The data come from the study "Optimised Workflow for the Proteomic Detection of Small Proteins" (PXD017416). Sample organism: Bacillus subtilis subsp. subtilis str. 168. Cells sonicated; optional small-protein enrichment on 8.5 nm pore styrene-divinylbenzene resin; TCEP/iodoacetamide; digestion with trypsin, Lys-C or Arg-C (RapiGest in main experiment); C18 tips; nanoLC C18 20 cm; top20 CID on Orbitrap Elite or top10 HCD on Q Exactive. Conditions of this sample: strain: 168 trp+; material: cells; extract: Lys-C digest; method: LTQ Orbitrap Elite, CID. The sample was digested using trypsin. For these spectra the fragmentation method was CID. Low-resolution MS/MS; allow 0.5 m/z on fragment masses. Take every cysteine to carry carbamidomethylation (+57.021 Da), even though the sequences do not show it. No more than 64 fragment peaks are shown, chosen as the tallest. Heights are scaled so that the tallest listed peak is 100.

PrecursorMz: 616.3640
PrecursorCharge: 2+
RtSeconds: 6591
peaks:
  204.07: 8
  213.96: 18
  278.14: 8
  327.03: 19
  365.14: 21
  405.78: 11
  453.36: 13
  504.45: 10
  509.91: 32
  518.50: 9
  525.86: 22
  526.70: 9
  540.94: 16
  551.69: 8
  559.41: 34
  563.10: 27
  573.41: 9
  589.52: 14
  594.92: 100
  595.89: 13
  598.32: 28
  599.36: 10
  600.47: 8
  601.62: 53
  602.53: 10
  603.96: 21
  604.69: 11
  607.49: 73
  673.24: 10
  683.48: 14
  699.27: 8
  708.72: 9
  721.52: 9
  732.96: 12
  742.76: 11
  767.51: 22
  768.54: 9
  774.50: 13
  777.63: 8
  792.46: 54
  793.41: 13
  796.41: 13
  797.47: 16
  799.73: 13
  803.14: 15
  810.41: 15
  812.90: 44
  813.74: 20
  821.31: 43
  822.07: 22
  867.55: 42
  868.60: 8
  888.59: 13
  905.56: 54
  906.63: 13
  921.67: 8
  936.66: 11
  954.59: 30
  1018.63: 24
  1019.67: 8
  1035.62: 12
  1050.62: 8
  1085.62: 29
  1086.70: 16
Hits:
  (+43.01)-AVIISRLASMK - 85%
Modified residues: carbamylation on the N-terminus
Elemental formula: C53H98N16O15S
Monoisotopic mass: 1230.7118 Da
Bonds covered: 9 of 10
Protein match: Poly(glycerol-phosphate) alpha-glucosyltransferase (tagE, P13484)
Protein's organism: Bacillus subtilis
Neutral mass: 1230.713 Da
What each peak is: y2 at 278.14 | y3 at 365.14 | y8 2+ at 453.36 | y9 2+ at 509.91 | y10 2+ at 559.41 | prec-H2O 2+ at 607.49 | b6 at 683.48 | y7 at 792.46 | y7 13C at 793.41 | b7 at 796.41 | b8 at 867.55 | b8 13C at 868.60 | y8 at 905.56 | y8 13C at 906.63 | b9-H2O at 936.66 | b9 at 954.59 | y9 at 1018.63 | y9 13C at 1019.67 | b10 at 1085.62 | b10 13C at 1086.70